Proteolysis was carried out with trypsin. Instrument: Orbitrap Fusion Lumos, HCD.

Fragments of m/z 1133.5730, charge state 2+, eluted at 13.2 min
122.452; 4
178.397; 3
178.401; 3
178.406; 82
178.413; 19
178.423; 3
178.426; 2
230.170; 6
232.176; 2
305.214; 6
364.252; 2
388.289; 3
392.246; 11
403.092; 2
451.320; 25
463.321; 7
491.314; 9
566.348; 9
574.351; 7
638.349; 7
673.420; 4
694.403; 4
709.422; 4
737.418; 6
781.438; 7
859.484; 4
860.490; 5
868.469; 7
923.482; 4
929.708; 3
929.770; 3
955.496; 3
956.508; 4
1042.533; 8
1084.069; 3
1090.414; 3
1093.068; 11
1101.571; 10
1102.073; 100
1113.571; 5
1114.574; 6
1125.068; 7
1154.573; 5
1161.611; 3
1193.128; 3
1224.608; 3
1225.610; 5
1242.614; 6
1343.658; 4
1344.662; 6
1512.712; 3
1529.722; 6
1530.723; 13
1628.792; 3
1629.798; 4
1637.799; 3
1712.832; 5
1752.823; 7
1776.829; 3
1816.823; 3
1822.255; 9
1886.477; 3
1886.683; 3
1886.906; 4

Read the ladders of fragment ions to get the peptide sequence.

Precursor at m/z 1133.5730 and 2+, hence neutral mass 2265.131 Da.

From a start of water plus a proton (19.018), the y ions read from the C-terminal end:
y1 451.320: +432.302 = K(+304.21)
y2 566.348: +115.028 = D
y3 694.403: +128.055 = Q
y4 781.438: +87.035 = S
y5 868.469: +87.031 = S
y6 955.496: +87.027 = S
y7 1042.533: +87.037 = S
y8 1113.571: +71.038 = A
y9 1242.614: +129.043 = E
y10 1343.658: +101.044 = T
y(n) 1529.722: +186.064 = a gap that could be W, or A + D, or E + G
y(n) 1628.792: +99.070 = V
Whole peptide (MH+) minus the last y ion: 637.35 = a gap that could be F + W, after taking off the terminal +304.21

From the N-terminus, the b series, with one proton (1.007) as its origin:
b1 392.246: +391.239 = S with the terminal +304.21
b2 491.314: +99.068 = V
b3 638.349: +147.035 = M(+15.99)
b4 737.418: +99.069 = V
b(n) 923.482: +186.064 = a gap that could be W, or A + D, or E + G
b(n) 1224.608: +301.126 = a gap that could be D + W

These singly charged ions give only part of the sequence: [TMTpro]-SVM[Oxidation]V[186.064]TEASSSSQDK[TMTpro].

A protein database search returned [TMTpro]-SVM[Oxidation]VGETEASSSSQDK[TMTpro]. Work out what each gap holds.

186.064 Da is GE, whose residues add up to 186.064.
Peptide mass: 2265.129 Da (calculated).

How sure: 0.99
Explained peaks:
ion	m/z
tag ion	305.214
a1	364.252
b1	392.246
y1	451.320
a2	463.321
b2	491.314
y2	566.348
b3-CH4SO	574.351
b3	638.349
b4-CH4SO	673.420
y3	694.403
a4	709.422
b4	737.418
y4	781.438
b6-CH4SO	859.484
y5	868.469
b6	923.482
y6	955.496
y7	1042.533
precursor-CH4SO²⁺	1101.571
y8	1113.571
y8 M+1	1114.574
b9	1224.608
y9	1242.614
y10	1343.658
y10 M+1	1344.662
y12	1529.722
y13	1628.792
y13 M+1	1629.798